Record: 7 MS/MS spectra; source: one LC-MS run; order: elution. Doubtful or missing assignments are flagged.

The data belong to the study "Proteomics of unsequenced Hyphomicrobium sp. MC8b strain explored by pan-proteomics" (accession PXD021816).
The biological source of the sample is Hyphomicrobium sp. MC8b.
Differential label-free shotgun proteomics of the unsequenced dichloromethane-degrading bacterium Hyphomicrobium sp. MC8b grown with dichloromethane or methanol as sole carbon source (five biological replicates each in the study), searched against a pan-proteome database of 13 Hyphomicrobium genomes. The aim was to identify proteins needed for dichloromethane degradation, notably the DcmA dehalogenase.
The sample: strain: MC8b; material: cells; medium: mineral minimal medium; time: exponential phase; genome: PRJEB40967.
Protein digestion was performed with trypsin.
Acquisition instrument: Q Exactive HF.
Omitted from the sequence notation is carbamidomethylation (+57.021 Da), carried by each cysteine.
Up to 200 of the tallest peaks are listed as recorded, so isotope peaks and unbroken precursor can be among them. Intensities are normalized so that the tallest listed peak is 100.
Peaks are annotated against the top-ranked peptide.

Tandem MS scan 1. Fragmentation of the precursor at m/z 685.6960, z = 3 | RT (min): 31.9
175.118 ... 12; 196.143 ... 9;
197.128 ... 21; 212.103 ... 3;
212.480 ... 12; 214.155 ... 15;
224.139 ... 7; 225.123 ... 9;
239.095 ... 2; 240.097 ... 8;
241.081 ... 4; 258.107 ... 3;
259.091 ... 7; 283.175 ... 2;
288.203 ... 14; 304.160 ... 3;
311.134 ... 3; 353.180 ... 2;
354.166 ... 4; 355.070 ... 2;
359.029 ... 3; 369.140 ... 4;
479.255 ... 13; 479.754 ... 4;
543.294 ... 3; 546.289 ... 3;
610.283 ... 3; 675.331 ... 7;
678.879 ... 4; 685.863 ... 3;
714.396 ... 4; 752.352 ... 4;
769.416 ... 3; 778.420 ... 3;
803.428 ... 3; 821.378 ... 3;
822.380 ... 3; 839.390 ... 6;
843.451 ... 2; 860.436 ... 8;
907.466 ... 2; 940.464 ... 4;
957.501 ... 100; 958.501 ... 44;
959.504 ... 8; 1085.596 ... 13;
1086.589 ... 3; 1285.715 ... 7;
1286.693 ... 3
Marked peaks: no ion series assigned
Possible identities: unidentified

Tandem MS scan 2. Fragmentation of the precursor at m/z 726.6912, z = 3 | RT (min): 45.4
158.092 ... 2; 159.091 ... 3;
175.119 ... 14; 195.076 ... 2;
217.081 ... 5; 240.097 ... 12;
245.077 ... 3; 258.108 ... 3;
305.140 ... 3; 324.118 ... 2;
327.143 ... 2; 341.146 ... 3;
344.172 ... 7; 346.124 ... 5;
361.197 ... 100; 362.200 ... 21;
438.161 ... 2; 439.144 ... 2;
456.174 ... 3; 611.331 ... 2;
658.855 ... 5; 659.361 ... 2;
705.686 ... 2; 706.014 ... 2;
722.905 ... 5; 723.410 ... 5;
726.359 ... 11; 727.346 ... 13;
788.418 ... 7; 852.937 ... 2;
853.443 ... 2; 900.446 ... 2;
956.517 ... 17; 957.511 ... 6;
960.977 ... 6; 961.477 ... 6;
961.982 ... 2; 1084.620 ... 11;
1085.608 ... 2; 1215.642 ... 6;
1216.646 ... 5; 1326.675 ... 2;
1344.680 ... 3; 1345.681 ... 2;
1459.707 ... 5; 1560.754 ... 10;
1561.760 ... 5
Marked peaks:
158.092 y1-NH3
159.091 W immonium
175.119 y1
217.081 int. TD
240.097 b2-H2O
245.077 int. DE
258.108 b2
341.146 b3-H2O
344.172 y2-NH3
346.124 int. TDE
361.197 y2
362.200 y2 isotope
456.174 b4-H2O
658.855 y11++
659.361 y11++ isotope
722.905 y12++
723.410 y12++ isotope
788.418 y13++
852.937 y14++
853.443 y14++ isotope
960.977 y16++
961.477 y16++ isotope
961.982 y16++ 2nd isotope
Possible identities:
- EQTDEMKGTSNRVIVD[Methyl]WR (confidence 25%)
- EQTDEMKGTSNR[Methyl]VIVDWR (confidence 15%)
- none of these (confidence 60%)
Localization is not certain.

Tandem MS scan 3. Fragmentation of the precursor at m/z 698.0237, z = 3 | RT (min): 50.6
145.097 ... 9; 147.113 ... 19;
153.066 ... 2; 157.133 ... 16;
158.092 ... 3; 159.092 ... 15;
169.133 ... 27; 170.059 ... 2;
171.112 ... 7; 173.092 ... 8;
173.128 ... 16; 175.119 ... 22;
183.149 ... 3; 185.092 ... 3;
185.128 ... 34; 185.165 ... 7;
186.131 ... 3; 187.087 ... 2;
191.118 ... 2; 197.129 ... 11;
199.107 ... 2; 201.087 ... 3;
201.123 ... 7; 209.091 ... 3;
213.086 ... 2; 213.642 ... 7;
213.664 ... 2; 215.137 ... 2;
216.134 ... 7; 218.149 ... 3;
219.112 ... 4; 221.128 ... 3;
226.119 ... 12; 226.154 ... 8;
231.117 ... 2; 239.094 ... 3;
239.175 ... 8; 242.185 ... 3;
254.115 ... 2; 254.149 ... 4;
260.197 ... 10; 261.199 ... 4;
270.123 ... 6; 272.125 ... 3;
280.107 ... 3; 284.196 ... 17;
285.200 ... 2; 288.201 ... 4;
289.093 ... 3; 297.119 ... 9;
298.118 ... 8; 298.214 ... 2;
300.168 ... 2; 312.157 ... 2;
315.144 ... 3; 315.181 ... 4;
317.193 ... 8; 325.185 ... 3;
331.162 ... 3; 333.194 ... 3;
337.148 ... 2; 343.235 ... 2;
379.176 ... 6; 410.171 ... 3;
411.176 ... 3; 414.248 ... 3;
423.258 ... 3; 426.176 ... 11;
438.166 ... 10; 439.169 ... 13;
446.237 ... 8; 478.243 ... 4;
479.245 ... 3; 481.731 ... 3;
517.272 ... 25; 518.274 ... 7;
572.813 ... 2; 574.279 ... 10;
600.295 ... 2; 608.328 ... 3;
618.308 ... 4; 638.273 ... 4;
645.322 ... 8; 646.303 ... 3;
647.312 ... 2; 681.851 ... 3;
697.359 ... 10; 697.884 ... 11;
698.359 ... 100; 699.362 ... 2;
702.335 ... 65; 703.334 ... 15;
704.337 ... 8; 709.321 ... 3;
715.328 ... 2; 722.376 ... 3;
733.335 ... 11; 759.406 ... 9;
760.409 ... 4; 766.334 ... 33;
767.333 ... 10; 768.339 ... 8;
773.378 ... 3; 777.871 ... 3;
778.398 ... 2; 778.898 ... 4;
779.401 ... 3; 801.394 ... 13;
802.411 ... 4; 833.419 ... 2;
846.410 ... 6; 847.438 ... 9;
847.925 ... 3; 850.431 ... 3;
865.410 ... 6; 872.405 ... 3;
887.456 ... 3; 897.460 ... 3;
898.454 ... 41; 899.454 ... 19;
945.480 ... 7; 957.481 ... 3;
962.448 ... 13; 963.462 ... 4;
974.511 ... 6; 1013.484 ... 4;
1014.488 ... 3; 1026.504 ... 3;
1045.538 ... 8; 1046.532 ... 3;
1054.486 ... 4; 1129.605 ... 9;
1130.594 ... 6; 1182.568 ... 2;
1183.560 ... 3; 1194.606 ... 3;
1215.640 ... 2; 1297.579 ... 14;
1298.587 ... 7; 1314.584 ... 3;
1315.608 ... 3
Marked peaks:
153.066 y2-NH3++
157.133 a2
158.092 y1-NH3
175.119 y1
185.128 b2
186.131 b2 isotope
254.149 int. PVG
284.196 b3
285.200 b3 isotope
312.157 int. DPV
325.185 int. PVGA
331.162 int. SKD
379.176 y3
414.248 y4-CH4SO
478.243 y4
481.731 y9++
574.279 y5-CH4SO
638.273 y5
702.335 y7-CH4SO
703.334 y7-CH4SO isotope
704.337 y7-CH4SO 2nd isotope
709.321 y6
766.334 y7
767.333 y7 isotope
768.339 y7 2nd isotope
865.410 y8
898.454 y9-CH4SO
899.454 y9-CH4SO isotope
962.448 y9
1013.484 y10-CH4SO
1014.488 y10-CH4SO isotope
1129.605 b11
Possible identities:
- IAVISKDSSIDPVGACVGM[Oxidation]R picked at isotope +1 (confidence 99%)
Mods: oxidation on M19

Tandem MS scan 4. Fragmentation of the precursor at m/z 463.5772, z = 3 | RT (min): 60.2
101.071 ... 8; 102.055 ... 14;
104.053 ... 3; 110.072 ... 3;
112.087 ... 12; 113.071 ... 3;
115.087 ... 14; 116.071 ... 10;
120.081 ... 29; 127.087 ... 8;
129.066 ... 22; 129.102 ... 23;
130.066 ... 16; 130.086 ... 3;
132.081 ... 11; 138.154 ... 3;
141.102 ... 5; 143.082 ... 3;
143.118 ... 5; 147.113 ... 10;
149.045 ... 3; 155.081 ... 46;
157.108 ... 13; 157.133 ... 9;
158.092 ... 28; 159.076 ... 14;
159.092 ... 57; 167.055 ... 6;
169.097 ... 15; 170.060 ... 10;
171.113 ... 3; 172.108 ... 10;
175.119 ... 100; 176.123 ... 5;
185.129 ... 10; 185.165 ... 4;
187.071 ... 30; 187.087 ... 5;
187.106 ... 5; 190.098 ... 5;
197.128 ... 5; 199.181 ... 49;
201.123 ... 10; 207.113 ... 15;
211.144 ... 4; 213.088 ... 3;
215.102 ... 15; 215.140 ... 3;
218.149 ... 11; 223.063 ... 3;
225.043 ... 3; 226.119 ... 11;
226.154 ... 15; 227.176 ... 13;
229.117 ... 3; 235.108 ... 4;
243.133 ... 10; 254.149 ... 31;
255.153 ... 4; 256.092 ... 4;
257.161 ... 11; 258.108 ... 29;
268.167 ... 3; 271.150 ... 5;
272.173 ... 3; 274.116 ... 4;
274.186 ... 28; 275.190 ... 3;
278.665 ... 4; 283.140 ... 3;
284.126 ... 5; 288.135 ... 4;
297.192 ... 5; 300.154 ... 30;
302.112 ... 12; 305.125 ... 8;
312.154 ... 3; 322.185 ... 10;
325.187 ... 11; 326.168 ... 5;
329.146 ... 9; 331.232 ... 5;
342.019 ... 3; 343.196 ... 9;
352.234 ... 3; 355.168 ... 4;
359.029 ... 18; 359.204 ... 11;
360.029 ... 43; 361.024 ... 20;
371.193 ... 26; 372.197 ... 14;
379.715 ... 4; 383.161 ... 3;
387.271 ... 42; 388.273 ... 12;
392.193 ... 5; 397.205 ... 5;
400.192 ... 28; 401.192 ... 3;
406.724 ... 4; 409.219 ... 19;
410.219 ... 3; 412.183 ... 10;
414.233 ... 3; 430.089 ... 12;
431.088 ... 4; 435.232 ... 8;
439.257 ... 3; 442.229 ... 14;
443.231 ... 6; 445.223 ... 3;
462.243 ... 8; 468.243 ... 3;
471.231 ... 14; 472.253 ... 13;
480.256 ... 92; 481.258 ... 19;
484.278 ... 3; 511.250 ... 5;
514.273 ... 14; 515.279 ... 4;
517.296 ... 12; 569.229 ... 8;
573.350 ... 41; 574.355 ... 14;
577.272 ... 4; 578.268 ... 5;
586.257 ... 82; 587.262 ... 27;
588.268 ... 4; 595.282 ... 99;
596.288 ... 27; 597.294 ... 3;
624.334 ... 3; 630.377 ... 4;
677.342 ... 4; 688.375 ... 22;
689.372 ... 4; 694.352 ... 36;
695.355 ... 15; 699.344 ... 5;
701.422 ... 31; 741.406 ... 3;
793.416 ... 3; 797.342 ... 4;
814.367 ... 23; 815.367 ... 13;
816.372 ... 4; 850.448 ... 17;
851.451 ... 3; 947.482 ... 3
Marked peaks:
102.055 E immonium
112.087 R-NH3 immonium
157.108 y1-H2O
158.092 y1-NH3
159.092 W immonium
175.119 y1
176.123 y1 isotope
257.161 y2-NH3
271.150 b2
274.186 y2
275.190 y2 isotope
278.665 y4-NH3++
300.154 int. ADL
387.271 y3
388.273 y3 isotope
400.192 b3
401.192 b3 isotope
471.231 b4
569.229 b5-NH3
573.350 y4
574.355 y4 isotope
586.257 b5
587.262 b5 isotope
588.268 b5 2nd isotope
688.375 y5
689.372 y5 isotope
699.344 b6
797.342 b7-NH3
814.367 b7
815.367 b7 isotope
816.372 b7 2nd isotope
Possible identities:
- RNEADLDWLVR picked at isotope +2 (confidence 99%)
Mods: none

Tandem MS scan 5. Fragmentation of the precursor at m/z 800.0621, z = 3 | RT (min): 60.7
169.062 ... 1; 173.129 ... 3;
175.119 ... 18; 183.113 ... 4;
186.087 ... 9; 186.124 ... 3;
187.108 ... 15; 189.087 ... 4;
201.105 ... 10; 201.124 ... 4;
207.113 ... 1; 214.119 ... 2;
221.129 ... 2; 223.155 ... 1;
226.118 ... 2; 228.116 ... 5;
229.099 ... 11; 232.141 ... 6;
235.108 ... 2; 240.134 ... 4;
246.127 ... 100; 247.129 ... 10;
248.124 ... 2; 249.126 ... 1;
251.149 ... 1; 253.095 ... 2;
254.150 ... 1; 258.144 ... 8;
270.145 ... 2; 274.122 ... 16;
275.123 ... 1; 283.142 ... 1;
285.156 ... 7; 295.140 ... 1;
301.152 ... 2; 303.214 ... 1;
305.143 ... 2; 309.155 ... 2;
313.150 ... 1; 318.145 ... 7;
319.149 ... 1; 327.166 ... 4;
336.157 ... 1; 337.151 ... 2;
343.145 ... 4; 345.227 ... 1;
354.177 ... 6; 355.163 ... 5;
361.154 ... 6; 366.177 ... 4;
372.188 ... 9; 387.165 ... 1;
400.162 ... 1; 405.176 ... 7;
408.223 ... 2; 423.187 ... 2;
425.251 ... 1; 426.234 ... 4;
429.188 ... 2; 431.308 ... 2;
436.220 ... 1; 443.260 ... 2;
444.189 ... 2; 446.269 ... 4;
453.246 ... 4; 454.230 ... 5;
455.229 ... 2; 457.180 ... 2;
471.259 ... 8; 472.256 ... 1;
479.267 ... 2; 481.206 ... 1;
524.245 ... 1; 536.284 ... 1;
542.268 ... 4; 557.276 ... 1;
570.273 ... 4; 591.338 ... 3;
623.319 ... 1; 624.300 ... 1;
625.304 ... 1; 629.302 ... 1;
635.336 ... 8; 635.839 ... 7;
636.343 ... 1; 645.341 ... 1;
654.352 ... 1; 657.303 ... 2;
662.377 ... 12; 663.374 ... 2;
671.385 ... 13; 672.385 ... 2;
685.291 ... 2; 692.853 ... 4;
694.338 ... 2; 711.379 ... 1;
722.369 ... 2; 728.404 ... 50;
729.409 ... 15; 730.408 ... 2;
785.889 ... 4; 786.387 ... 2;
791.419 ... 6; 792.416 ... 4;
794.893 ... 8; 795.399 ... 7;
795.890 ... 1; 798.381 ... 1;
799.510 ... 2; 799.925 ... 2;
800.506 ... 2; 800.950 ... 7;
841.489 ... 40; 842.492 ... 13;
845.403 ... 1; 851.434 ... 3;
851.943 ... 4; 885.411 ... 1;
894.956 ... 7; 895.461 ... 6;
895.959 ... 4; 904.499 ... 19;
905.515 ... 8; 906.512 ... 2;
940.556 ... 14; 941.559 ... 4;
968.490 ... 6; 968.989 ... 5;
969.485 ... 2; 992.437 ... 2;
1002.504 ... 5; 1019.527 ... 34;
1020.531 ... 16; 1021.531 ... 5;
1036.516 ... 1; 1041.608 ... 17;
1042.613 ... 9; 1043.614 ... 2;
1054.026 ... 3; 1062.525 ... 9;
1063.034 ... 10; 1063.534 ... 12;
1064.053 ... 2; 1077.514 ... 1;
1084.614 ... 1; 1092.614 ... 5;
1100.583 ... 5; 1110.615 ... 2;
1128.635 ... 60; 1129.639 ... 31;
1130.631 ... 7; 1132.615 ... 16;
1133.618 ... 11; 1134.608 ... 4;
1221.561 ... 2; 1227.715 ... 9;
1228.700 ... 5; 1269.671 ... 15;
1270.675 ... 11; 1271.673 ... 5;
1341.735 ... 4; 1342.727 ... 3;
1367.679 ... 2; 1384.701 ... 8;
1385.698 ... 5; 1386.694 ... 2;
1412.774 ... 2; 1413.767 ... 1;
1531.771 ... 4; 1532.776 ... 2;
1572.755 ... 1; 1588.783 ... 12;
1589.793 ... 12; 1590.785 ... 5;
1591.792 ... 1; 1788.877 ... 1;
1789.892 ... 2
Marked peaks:
173.129 int. IS-CO
175.119 y1
183.113 int. IS-H2O
189.087 int. ST
201.124 int. IS
207.113 int. FS-CO
223.155 int. HI-CO
235.108 int. FS
240.134 int. SIG-H2O
246.127 a2
247.129 a2 isotope
251.149 int. HI
253.095 int. DH
258.144 int. SIG
274.122 b2
275.123 b2 isotope
303.214 y2
318.145 int. STF-H2O
319.149 int. STF-H2O isotope
336.157 int. STF
343.145 b3-H2O
361.154 b3
366.177 int. DHI
400.162 int. FDH
423.187 int. STFS
431.308 y3
444.189 b4-H2O
457.180 int. GFDH
481.206 int. DHID
591.338 y4
635.336 y10++
635.839 y10++ isotope
636.343 y10++ 2nd isotope
645.341 y5-NH3
662.377 y5
663.374 y5 isotope
692.853 y11++
785.889 y13-H2O++
786.387 y13-H2O++ isotope
791.419 y6
792.416 y6 isotope
794.893 y13++
795.399 y13++ isotope
851.434 y14++
851.943 y14++ isotope
894.956 y15++
895.461 y15++ isotope
895.959 y15++ 2nd isotope
904.499 y7
968.490 y16++
968.989 y16++ isotope
969.485 y16++ 2nd isotope
1002.504 y8-NH3
1019.527 y8
1020.531 y8 isotope
1021.531 y8 2nd isotope
1054.026 y18-NH3++
1062.525 y18++
1063.034 y18++ isotope
1063.534 y18++ 2nd isotope
1132.615 y9
1133.618 y9 isotope
1269.671 y10
1270.675 y10 isotope
1271.673 y10 2nd isotope
1367.679 y11-NH3
1384.701 y11
1385.698 y11 isotope
1386.694 y11 2nd isotope
1531.771 y12
1532.776 y12 isotope
1588.783 y13
1589.793 y13 isotope
1590.785 y13 2nd isotope
1591.792 y13 3rd isotope
Possible identities:
- CISTFSIGFDHIDLEACKKR picked at isotope +1 (confidence 99%)
Mods: only the fixed ones

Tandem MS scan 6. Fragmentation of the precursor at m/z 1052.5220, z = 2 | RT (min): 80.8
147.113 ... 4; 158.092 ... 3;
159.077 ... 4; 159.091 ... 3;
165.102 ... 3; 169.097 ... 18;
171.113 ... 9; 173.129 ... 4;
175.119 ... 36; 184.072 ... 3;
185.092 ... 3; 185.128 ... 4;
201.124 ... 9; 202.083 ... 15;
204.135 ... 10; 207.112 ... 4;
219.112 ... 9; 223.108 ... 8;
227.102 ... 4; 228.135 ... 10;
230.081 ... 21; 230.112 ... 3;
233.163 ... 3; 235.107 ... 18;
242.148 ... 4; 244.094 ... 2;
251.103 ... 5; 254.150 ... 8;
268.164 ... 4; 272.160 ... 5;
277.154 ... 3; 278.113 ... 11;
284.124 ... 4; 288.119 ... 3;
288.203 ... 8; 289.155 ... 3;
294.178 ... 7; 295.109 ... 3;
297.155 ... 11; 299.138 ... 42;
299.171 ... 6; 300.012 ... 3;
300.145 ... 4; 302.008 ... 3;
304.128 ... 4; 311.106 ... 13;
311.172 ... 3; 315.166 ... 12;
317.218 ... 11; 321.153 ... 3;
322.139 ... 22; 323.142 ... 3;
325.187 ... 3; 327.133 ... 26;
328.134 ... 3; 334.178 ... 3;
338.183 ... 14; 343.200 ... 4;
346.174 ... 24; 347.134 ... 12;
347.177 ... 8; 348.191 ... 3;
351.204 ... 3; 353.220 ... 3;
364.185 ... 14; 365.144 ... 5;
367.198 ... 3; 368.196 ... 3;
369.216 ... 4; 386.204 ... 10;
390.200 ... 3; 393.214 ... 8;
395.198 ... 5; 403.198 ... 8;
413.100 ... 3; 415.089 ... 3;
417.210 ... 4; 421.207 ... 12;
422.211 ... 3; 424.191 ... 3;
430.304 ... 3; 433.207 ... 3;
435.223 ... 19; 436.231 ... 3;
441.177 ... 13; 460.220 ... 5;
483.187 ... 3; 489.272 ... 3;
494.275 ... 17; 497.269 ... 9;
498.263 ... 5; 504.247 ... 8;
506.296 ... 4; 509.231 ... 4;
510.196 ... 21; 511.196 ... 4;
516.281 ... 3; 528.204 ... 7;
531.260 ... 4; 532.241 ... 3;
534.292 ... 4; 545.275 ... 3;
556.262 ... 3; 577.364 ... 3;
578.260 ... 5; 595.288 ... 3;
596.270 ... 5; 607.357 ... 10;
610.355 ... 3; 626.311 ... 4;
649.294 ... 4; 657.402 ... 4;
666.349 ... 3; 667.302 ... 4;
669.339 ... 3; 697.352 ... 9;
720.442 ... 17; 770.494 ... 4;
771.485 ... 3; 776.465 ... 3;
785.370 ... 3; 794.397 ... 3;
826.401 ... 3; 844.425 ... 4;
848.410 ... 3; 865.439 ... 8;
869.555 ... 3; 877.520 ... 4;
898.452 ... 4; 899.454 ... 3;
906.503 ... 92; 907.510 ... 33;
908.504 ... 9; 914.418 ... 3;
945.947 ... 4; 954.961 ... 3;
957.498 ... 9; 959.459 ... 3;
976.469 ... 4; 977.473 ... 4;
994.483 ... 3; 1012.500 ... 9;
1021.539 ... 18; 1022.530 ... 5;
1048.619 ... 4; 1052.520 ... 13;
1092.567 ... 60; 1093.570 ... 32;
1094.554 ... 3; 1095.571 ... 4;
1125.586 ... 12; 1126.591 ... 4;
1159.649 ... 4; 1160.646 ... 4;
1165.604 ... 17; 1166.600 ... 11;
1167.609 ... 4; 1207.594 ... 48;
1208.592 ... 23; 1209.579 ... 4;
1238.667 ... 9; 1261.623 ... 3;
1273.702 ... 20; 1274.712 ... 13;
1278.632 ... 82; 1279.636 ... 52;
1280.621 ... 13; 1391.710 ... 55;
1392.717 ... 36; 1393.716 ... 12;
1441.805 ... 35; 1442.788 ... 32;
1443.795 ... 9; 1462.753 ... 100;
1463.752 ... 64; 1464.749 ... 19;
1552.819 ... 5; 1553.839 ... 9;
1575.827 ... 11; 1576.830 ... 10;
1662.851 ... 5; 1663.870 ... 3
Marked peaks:
158.092 y1-NH3
171.113 int. LG
173.129 int. SI-CO
175.119 y1
184.072 int. NS-H2O
185.128 int. IA
201.124 int. SI
202.083 int. NS
244.094 int. ADG
254.150 int. SIA-H2O
272.160 int. SIA
278.113 int. YN
297.155 int. NSI-H2O
299.138 a2
315.166 int. NSI
321.153 y2-NH3
327.133 b2
328.134 b2 isotope
338.183 y2
347.134 int. YNS-H2O
365.144 int. YNS
386.204 int. NSIA
441.177 b3
494.275 y4
510.196 b4-H2O
511.196 b4-H2O isotope
528.204 b4
595.288 y11-H2O++
607.357 y5
720.442 y6
906.503 y8
907.510 y8 isotope
1021.539 y9
1092.567 y10
1093.570 y10 isotope
1207.594 y11
1208.592 y11 isotope
1278.632 y12
1279.636 y12 isotope
1391.710 y13
1392.717 y13 isotope
1393.716 y13 2nd isotope
1462.753 y14
1463.752 y14 isotope
1464.749 y14 2nd isotope
1575.827 y15
1576.830 y15 isotope
1662.851 y16
Possible identities:
- YYNSIAIADADGEILGVYR picked at isotope +1 (confidence 99%)
Mods: none

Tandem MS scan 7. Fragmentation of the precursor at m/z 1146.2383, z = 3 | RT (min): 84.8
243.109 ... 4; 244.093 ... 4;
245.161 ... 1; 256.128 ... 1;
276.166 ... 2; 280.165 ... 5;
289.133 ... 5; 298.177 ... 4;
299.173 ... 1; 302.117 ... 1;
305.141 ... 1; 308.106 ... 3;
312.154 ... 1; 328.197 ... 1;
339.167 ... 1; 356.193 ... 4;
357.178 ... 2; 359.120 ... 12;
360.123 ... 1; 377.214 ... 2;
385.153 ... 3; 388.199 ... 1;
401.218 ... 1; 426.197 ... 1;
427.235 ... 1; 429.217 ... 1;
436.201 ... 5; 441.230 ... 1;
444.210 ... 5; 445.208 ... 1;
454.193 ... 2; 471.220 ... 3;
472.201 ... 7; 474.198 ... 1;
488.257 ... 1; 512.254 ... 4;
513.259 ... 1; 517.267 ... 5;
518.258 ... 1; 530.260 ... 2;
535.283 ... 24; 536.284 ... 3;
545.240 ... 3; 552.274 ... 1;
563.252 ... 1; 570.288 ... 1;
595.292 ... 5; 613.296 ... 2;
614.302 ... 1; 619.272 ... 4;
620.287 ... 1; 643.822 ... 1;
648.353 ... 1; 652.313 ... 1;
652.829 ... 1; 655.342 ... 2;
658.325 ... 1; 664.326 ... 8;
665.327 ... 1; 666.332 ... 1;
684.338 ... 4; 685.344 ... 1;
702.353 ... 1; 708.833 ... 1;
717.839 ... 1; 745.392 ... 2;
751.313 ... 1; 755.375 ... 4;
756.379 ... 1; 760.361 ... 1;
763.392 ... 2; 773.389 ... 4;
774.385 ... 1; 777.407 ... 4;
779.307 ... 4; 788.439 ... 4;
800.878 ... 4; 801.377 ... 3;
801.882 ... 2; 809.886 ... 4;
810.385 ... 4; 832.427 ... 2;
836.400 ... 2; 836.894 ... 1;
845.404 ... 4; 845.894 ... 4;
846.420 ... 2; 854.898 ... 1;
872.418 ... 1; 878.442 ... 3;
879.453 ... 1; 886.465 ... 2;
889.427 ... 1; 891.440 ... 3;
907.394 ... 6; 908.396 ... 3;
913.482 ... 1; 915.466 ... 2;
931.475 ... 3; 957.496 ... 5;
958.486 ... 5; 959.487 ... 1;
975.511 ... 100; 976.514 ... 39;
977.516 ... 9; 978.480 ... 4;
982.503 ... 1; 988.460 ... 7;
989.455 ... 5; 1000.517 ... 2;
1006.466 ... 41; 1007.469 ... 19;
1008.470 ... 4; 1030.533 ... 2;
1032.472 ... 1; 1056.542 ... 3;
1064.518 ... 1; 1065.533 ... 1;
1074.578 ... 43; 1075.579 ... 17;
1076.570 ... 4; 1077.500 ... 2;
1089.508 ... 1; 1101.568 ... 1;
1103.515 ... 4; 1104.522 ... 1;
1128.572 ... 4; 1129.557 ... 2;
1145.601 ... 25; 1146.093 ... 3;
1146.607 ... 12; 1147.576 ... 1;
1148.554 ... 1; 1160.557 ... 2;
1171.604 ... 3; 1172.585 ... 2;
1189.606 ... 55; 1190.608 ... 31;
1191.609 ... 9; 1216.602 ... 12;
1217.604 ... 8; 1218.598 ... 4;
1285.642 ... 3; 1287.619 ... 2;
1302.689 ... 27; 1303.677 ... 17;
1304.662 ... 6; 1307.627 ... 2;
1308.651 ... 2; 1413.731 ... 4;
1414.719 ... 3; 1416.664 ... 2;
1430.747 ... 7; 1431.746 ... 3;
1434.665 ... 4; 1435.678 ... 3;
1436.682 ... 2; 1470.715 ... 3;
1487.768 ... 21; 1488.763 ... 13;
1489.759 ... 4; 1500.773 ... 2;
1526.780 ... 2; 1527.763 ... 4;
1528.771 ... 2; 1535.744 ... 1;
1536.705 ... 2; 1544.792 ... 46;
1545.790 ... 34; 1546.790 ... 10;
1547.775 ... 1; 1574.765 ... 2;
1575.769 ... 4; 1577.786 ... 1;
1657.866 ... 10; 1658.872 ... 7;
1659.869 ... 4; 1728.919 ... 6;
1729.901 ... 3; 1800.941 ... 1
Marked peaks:
243.109 int. GGQ
244.093 b3
276.166 y2
280.165 int. VPT-H2O
289.133 int. CK
298.177 int. VPT
299.173 int. GQI
308.106 int. FC
312.154 int. DVP
356.193 int. LGGQ
357.178 int. QID
359.120 b4
360.123 b4 isotope
377.214 y3
388.199 int. CKV
429.217 int. PIAM[Oxidation]
436.201 int. FCK
441.230 int. PTLE
444.210 a5
454.193 b5-H2O
472.201 b5
488.257 y9++
518.258 y5-NH3
535.283 y5
536.284 y5 isotope
619.272 b6
664.326 y6
665.327 y6 isotope
708.833 b13-H2O++
717.839 b13++
777.407 y7
779.307 b7
809.886 b15-H2O++
810.385 b15-H2O++ isotope
845.404 b16-H2O++
845.894 b16-NH3++
907.394 b8
908.396 b8 isotope
957.496 y9-H2O
958.486 y9-NH3
959.487 y9-NH3 isotope
975.511 y9
976.514 y9 isotope
977.516 y9 2nd isotope
988.460 b9-H2O
989.455 b9-H2O isotope
1006.466 b9
1007.469 b9 isotope
1008.470 b9 2nd isotope
1074.578 y10
1075.579 y10 isotope
1103.515 b10
1104.522 b10 isotope
1171.604 y11-H2O
1172.585 y11-NH3
1189.606 y11
1190.608 y11 isotope
1191.609 y11 2nd isotope
1216.602 b11
1217.604 b11 isotope
1218.598 b11 2nd isotope
1302.689 y12
1413.731 y13-NH3
1416.664 b13-H2O
1430.747 y13
1431.746 y13 isotope
1434.665 b13
1435.678 b13 isotope
1436.682 b13 2nd isotope
1487.768 y14
1488.763 y14 isotope
1489.759 y14 2nd isotope
1526.780 y15-H2O
1527.763 y15-NH3
1528.771 y15-NH3 isotope
1544.792 y15
1545.790 y15 isotope
1546.790 y15 2nd isotope
1657.866 y16
1658.872 y16 isotope
1659.869 y16 2nd isotope
1728.919 y17
Possible identities:
- DGADIFCKVPIAM[Oxidation]TTAALGGQIDVPTLEGTTTR picked at isotope +1 (confidence 99%)
Mods: oxidation on M13